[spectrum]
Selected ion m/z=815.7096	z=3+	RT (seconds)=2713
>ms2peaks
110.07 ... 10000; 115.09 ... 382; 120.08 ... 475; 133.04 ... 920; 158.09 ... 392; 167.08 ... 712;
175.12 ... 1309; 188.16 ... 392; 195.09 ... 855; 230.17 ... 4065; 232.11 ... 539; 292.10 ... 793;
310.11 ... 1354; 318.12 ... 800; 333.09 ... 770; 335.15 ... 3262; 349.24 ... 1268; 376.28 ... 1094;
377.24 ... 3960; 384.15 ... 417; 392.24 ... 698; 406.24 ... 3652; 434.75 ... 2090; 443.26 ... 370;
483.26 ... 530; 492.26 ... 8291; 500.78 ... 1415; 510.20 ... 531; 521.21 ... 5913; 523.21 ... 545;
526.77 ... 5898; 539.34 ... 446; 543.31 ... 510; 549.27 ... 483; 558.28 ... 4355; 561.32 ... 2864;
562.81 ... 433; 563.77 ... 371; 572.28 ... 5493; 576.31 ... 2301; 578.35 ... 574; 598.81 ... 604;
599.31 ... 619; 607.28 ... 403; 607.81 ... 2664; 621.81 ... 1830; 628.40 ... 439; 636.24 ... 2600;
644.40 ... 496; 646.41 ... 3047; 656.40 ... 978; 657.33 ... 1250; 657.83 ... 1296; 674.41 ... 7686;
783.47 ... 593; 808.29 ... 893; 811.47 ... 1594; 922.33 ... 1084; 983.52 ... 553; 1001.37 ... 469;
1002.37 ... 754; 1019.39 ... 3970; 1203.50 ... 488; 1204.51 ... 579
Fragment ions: y1 +R at 175.12, y2 +C(+57.02) at 335.15, y4 +GE at 521.21, y5 +D at 636.24, y7 +GD at 808.29, y8 +N at 922.33, y9 +P at 1019.39, y9^2+ at 510.20, y11 +AL at 1203.50, b1 +(+229.16)-F at 377.24, b3 +PS at 561.32, b4 +L at 674.41, b5 +H at 811.47, b5^2+ at 406.24, b6^2+ +G at 434.75, b7 +D at 983.52, b7^2+ at 492.26, b8^2+ +C(+57.02) at 572.28, b9^2+ +V at 621.81, b10^2+ +A at 657.33, y1-17 at 158.09, y2-17 at 318.12, y5-17^2+ at 310.11, y9-18 at 1001.37, y9-17 at 1002.37, b3-18 at 543.31, b4-18 at 656.40, b7-18^2+ at 483.26, a1 at 349.24, a4 at 646.41, a5 at 783.47, int. HG at 195.09, int. GDC(+57.02) at 333.09, int. PNGD at 384.15, int. PSLHGD at 607.28, imm. H at 110.07, imm. F at 120.08, imm. C(cam) at 133.04, tag ion at 230.17, b10^2+ isotope at 657.83, y11 isotope at 1204.51
Best match: (+229.16)-FPSLHGDC(+57.02)VALPNGDDGEC(+57.02)R
Assignment confidence: high
Modifications: a TMT 6/10/11-plex tag on the N-terminus, carbamidomethylation on C8 and carbamidomethylation on C19
Mass error: +0.7 ppm
Backbone bonds with an ion: 16 of 19
From protein: Kininogen-1 (Kng1, O08677)
Taxon: Mus musculus
Measured neutral mass: 2444.107 Da
Residues the ladder does not order: P2-S3, G14-D15, G17-E18

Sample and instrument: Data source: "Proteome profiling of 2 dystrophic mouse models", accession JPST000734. Origin (species): Mus musculus. Recorded for this sample: strain: C57BL/6 background; material: tibialis anterior muscle; health: mixed: healthy and Duchenne muscular dystrophy models; multiplexed genotypes: wild type, mdx, mdx52 (3 mice each); fraction: IEF fraction 27. Digestion of the proteins employed trypsin. Spectra were acquired by HCD fragmentation; the instrument was Q Exactive.